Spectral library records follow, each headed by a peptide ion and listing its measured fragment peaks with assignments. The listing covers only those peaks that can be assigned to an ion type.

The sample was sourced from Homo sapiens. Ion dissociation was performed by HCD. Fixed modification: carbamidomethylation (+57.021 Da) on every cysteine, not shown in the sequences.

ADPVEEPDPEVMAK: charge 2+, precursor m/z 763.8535
1243.584; 7.5 y11
1144.517; 27.3 y10
1126.498; 6.5 y10-H2O
1015.471; 12.2 y9
997.468; 10.2 y9-H2O
886.430; 60.0 y8
789.378; 4.0 y7
674.353; 77.5 y6
670.824; 7.1 y12++
669.290; 7.9 int(PDPEVM)
667.295; 4.9 int(PVEEPD)
641.274; 5.9 b6
538.249; 13.7 int(PDPEV)
528.249; 5.6 int(PEVMA)
512.234; 8.7 b5
457.210; 5.7 int(PEVM)
455.212; 21.7 int(PVEE)
448.258; 14.9 y4
443.719; 3.2 y8++
441.196; 6.6 int(DPVE)
439.182; 13.1 int(EPDP)
383.188; 7.0 b4
358.160; 3.1 int(VEE)
355.196; 8.1 a4
349.189; 22.2 y3
342.129; 2.9 int(EPD)
326.170; 56.8 int(PVE)
312.156; 3.2 int(DPV)
284.123; 27.9 b3
259.092; 9.8 int(EE)
256.129; 3.6 a3
241.081; 3.3 int(EE-H2O)
229.118; 6.8 int(VE)
227.102; 10.8 int(EP)
218.149; 12.4 y2
213.087; 10.8 int(DP)
201.123; 3.9 y2-NH3
197.128; 52.2 int(PV)
187.071; 7.9 b2
169.133; 100.0 int(PV-CO)
159.076; 5.2 a2
147.112; 11.4 y1
130.086; 4.8 y1-NH3
129.102; 10.7 y1-H2O
P(correct): 0.99

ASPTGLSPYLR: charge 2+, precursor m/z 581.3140
1003.554; 15.2 y9
906.497; 79.3 y8
805.453; 92.1 y7
748.436; 9.8 y6
635.347; 79.4 y5
548.316; 32.1 y4
502.282; 100.0 y9++
256.126; 8.2 b3
238.117; 5.7 b3-H2O
199.107; 32.1 int(PT)
185.090; 5.8 int(SP)
175.118; 30.1 y1
171.112; 33.9 int(GL)
159.076; 5.8 b2
136.075; 11.8 imm(Y)
P(correct): 0.99

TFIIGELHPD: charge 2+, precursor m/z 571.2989
893.475; 33.6 y8
780.389; 36.5 y7
667.305; 39.6 y6
481.242; 3.9 y4
437.215; 22.9 int(GELH)
413.239; 1.7 int(IIGE)
368.157; 10.6 y3
362.209; 17.4 b3
350.147; 5.6 y3-H2O
344.198; 1.7 b3-H2O
300.156; 1.3 int(IGE)
251.151; 5.0 int(LH)
249.124; 81.6 b2
243.134; 12.8 int(EL)
235.119; 1.6 int(HP)
231.097; 9.7 y2
227.176; 4.7 int(II)
223.156; 1.2 int(LH-CO)
221.129; 100.0 a2
215.139; 11.9 int(EL-CO)
199.181; 12.1 int(II-CO)
120.081; 8.1 imm(F)
110.072; 8.8 imm(H)
P(correct): 0.99